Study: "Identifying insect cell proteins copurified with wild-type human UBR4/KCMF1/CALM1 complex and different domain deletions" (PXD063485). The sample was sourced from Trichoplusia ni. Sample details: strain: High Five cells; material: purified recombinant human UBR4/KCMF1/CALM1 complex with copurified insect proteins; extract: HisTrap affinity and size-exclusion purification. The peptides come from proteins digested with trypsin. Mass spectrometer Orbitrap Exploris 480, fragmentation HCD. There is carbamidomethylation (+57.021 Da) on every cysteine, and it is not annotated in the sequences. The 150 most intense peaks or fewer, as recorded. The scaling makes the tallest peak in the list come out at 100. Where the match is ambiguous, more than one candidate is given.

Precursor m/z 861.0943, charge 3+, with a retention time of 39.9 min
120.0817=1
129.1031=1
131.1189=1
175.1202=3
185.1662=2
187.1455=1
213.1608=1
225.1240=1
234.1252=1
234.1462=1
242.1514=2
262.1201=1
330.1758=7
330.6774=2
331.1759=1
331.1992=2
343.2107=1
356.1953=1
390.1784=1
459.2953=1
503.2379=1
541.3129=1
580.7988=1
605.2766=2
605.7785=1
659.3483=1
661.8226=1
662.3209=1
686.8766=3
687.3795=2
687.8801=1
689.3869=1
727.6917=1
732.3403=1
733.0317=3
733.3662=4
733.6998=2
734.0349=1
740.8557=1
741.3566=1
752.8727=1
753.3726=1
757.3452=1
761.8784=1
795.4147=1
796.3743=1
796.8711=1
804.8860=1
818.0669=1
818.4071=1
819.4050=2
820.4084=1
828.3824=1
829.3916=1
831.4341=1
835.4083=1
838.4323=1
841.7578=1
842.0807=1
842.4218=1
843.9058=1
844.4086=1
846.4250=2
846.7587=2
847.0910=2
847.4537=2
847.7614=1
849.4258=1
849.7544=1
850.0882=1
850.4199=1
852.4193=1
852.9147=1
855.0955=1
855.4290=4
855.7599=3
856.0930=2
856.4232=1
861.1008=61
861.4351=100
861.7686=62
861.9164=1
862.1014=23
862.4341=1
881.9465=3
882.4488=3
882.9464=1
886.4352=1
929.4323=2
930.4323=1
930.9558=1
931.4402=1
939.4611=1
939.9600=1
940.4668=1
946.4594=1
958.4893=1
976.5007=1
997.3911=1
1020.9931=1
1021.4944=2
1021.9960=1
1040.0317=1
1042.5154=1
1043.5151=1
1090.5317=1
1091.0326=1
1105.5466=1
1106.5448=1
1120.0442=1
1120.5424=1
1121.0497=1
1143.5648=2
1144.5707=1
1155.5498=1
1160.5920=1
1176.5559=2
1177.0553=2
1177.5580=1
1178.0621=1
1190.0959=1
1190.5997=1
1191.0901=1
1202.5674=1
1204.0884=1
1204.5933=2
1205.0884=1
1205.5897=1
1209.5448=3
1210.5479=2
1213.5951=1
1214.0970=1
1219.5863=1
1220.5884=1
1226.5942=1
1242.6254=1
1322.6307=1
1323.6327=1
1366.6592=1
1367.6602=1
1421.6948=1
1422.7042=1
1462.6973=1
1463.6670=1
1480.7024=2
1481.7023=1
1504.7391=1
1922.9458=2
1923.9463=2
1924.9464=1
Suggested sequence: LVGDRYDSSTDLVTITADRCPAR, probability 99%
Calculated monoisotopic mass: 2580.2602 Da
Precursor error: +0.3 ppm
Matched intensity: 86%
Cleavages seen: 14 of 22
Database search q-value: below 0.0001
Protein's organism: Trichoplusia ni
Measured neutral mass: 2580.261 Da
Order not shown by the fragments: L1-V2, G3-R5, S9-D11, T16-D18, P21-A22
Fragment annotation:
- 175.1202: y1 +R
- 343.2107: y3 +PA
- 503.2379: y4 +C
- 659.3483: y5 +R
- 330.1758: y5++
- 946.4594: y8 +TAD
- 1160.5920: y10 +TI
- 580.7988: y10++
- 686.8766: y12++ +LV
- 838.4323: y15++ +STD
- 881.9465: y16++ +S
- 939.4611: y17++ +D
- 1020.9931: y18++ +Y
- 213.1608: b2 +LV
- 541.3129: b5 +GDR
- 819.4050: b7 +YD
- 1209.5448: b11
- 605.2766: b11++
- 1322.6307: b12 +L
- 661.8226: b12++
- 1421.6948: b13 +V
- 761.8784: b14++ +T
- 1922.9458: b18
- 1040.0317: b19++ +R
- 1120.0442: b20++ +C
- 1204.0884: b22++ +PA
- 757.3452: y6-NH3
- 828.3824: y7-NH3
- 929.4323: y8-NH3
- 1042.5154: y9-NH3
- 1143.5648: y10-NH3
- 1242.6254: y11-NH3
- 930.9558: y17-NH3++
- 1090.5317: y19-NH3++
- 1176.5559: y21-NH3++
- 1504.7391: b14-H2O
- 752.8727: b14-H2O++
- 185.1662: a2
- 855.0955: precursor-H2O+++
- 855.4290: precursor-NH3+++
- 861.1008: precursor+++
- 330.6774: y5++ isotope
- 331.1759: y5++ 2nd isotope
- 605.7785: b11++ isotope
- 662.3209: b12++ isotope
- 687.3795: y12++ isotope
- 687.8801: y12++ 2nd isotope
- 753.3726: b14-H2O++ isotope
- 820.4084: b7 isotope
- 829.3916: y7-NH3 isotope
- 855.7599: precursor-NH3+++ isotope
- 856.0930: precursor-NH3+++ 2nd isotope
- 856.4232: precursor-NH3+++ 3rd isotope
- 861.4351: precursor+++ isotope
- 861.7686: precursor+++ 2nd isotope
- 862.1014: precursor+++ 3rd isotope
- 882.4488: y16++ isotope
- 882.9464: y16++ 2nd isotope
- 930.4323: y8-NH3 isotope
- 931.4402: y8-NH3 2nd isotope
- 939.9600: y17++ isotope
- 940.4668: y17++ 2nd isotope
- 1021.4944: y18++ isotope
- 1021.9960: y18++ 2nd isotope
- 1043.5151: y9-NH3 isotope
- 1091.0326: y19-NH3++ isotope
- 1120.5424: b20++ isotope
- 1121.0497: b20++ 2nd isotope
- 1144.5707: y10-NH3 isotope
- 1177.0553: y21-NH3++ isotope
- 1177.5580: y21-NH3++ 2nd isotope
- 1178.0621: y21-NH3++ 3rd isotope
- 1204.5933: b22++ isotope
- 1205.0884: b22++ 2nd isotope
- 1205.5897: b22++ 3rd isotope
- 1210.5479: b11 isotope
- 1323.6327: b12 isotope
- 1422.7042: b13 isotope
- 1923.9463: b18 isotope
- 1924.9464: b18 2nd isotope